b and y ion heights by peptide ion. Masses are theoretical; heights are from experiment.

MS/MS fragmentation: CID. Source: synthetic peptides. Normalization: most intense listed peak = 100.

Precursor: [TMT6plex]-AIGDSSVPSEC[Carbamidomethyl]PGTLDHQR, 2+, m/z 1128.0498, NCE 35
414.291:5 "b2"
440.236:36 "y3"
471.313:3 "b3"
555.263:3 "y4"
586.340:56 "b4"
668.347:2 "y5"
673.372:8 "b5"
698.817:2 "y12^2+"
760.404:35 "b6"
769.395:2 "y6"
826.417:5 "y7"
835.384:2 "y15^2+"
859.472:51 "b7"
921.408:1 "y17^2+"
923.469:21 "y8"
956.525:4 "b8"
976.965:2 "b17^2+"
977.950:5 "y18^2+"
1040.994:3 "b18^2+"
1043.557:3 "b9"
1083.500:27 "y9"
1172.600:13 "b10"
1212.543:2 "y10"
1299.575:4 "y11"
1332.630:9 "b11"
1396.627:100 "y12"
1495.696:21 "y13"
1582.728:4 "y14"
1587.752:2 "b14"
1669.760:52 "y15"
1700.836:3 "b15"
1784.787:2 "y16"
1815.863:28 "b16"
1841.808:5 "y17"
1952.922:2 "b17"
1954.892:3 "y18"

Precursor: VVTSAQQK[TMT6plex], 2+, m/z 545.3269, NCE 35
199.144:6 "b2"
300.192:17 "b3"
352.219:6 "y4^2+"
376.276:72 "y1"
387.224:3 "b4"
395.735:17 "y5^2+"
446.258:100 "y6^2+"
458.261:31 "b5"
504.334:56 "y2"
586.320:28 "b6"
632.393:69 "y3"
703.430:22 "y4"
714.378:31 "b7"
790.462:31 "y5"
891.510:17 "y6"

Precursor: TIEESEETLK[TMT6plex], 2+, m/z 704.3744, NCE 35
376.276:4 "y1"
468.266:2 "y6^2+"
473.224:19 "b4"
489.360:2 "y2"
532.787:3 "y7^2+"
689.299:100 "b6"
719.450:87 "y4"
919.389:5 "b8"
935.525:22 "y6"
1032.473:9 "b9"
1064.567:5 "y7"

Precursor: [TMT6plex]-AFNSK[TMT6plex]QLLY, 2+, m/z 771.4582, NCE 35
301.207:4 "b1"
448.276:3 "b2"
503.808:6 "b5^2+"
562.319:3 "b3"
567.837:36 "b6^2+"
624.379:74 "b7^2+"
649.351:1 "b4"
680.921:100 "b8^2+"
893.566:2 "y5"
980.598:4 "y6"
1006.609:1 "b5"
1094.641:5 "y7"
1241.709:6 "y8"

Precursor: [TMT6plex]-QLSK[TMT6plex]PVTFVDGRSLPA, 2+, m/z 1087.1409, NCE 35
358.229:5 "b1"
471.313:5 "b2"
543.325:1 "y5"
558.345:3 "b3"
600.346:67 "y6"
680.424:1 "b8^2+"
715.373:6 "y7"
729.958:3 "b9^2+"
787.471:10 "b10^2+"
808.472:6 "y13^2+"
814.442:4 "y8"
815.982:5 "b11^2+"
851.988:6 "y14^2+"
894.033:14 "b12^2+"
908.530:11 "y15^2+"
915.603:30 "b4"
937.549:13 "b13^2+"
961.510:8 "y9"
994.091:46 "b14^2+"
1012.656:7 "b5"
1042.617:14 "b15^2+"
1062.558:7 "y10"
1111.724:8 "b6"
1161.626:2 "y11"
1212.772:6 "b7"
1258.679:36 "y12"
1359.840:3 "b8"
1458.908:8 "b9"
1573.935:100 "b10"
1615.937:6 "y13"
1630.957:2 "b11"
1702.969:7 "y14"
1816.053:6 "y15"

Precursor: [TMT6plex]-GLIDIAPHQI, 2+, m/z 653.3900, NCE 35
260.160:4 "y2"
397.219:7 "y3"
400.276:2 "b2"
494.272:39 "y4"
510.298:8 "y9^2+"
513.360:3 "b3"
523.813:38 "b8^2+"
565.309:6 "y5"
587.843:82 "b9^2+"
628.387:54 "b4"
678.393:23 "y6"
741.471:19 "b5"
793.420:2 "y7"
812.508:100 "b6"
909.561:4 "b7"
1046.620:15 "b8"

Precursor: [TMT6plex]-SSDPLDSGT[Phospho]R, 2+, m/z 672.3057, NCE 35
404.234:1 "b2"
500.186:22 "y4"
519.261:100 "b3"
616.314:2 "b4"
728.297:16 "y6"
729.398:4 "b5"
825.350:48 "y7"
844.425:55 "b6"
931.457:2 "b7"
988.478:1 "b8"
1169.492:3 "b9"

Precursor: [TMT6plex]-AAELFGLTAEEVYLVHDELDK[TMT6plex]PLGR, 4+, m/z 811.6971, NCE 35
301.207:3 "b1"
343.220:2 "y7^3+"
345.224:2 "y3"
372.244:4 "b2"
400.271:50 "y5^2+"
424.577:1 "y9^3+"
442.277:18 "y4"
457.785:7 "y6^2+"
470.263:8 "y10^3+"
501.287:19 "b3"
503.286:3 "y11^3+"
514.327:11 "y7^2+"
578.848:29 "y8^2+"
595.335:16 "y13^3+"
614.371:43 "b4"
628.358:23 "y14^3+"
636.361:28 "y9^2+"
671.372:12 "y15^3+"
704.891:61 "y10^2+"
714.386:12 "y16^3+"
738.065:21 "y17^3+"
754.425:93 "y11^2+"
761.440:56 "b5"
771.748:19 "y18^3+"
799.535:60 "y5"
818.461:56 "b6"
828.450:9 "y20^3+"
877.472:3 "y21^3+"
892.499:96 "y13^2+"
914.562:4 "y6"
915.167:6 "y22^3+"
931.545:67 "b7"
934.837:19 "b21^3+"
942.033:45 "y14^2+"
958.181:4 "y23^3+"
981.860:2 "y24^3+"
987.033:8 "b16^2+"
1006.554:74 "y15^2+"
1023.890:10 "b24^3+"
1027.646:4 "y7"
1032.593:24 "b8"
1044.546:11 "b17^2+"
1071.076:100 "y16^2+"
1103.630:10 "b9"
1106.594:81 "y17^2+"
1109.068:12 "b18^2+"
1157.118:74 "y18^2+"
1165.609:4 "b19^2+"
1213.660:9 "y19^2+"
1223.123:41 "b20^2+"
1232.672:9 "b10"
1242.171:11 "y20^2+"
1271.716:3 "y9"
1361.715:9 "b11"
1408.775:2 "y10"
1460.783:5 "b12"
1623.847:2 "b13"
1835.999:3 "b15"